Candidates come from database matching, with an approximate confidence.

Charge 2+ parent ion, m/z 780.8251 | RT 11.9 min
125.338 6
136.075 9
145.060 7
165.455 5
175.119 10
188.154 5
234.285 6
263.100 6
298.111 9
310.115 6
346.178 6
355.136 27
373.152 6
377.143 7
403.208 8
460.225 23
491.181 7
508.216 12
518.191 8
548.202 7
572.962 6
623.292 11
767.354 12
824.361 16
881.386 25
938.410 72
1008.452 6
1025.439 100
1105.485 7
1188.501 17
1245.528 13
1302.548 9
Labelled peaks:
  175.12 y1 +R
  346.18 y4 +GGG
  403.21 y5 +G
  460.23 y6 +G
  623.29 y7 +Y
  767.35 y9 +GS
  824.36 y10 +G
  881.39 y11 +G
  938.41 y12 +G
  1025.44 y13 +S
  1188.50 y14 +Y
  1245.53 y15 +G
  1302.55 y16 +G
  145.06 b2 +SG
  373.15 b6
  298.11 b5-H2O
  355.14 b6-H2O
  518.19 b7-H2O
  136.08 immonium Y
ID: SGGGGGYSGGGGSYGGGGGR (99%)
Mods: none
Theoretical neutral mass: 1559.6349 Da
Error: +0.5 ppm
Explained intensity: 82%

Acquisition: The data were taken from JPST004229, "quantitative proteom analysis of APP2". The analysed material came from Arabidopsis thaliana. Cleavage enzyme: trypsin. Measured on Orbitrap Exploris 480 (HCD).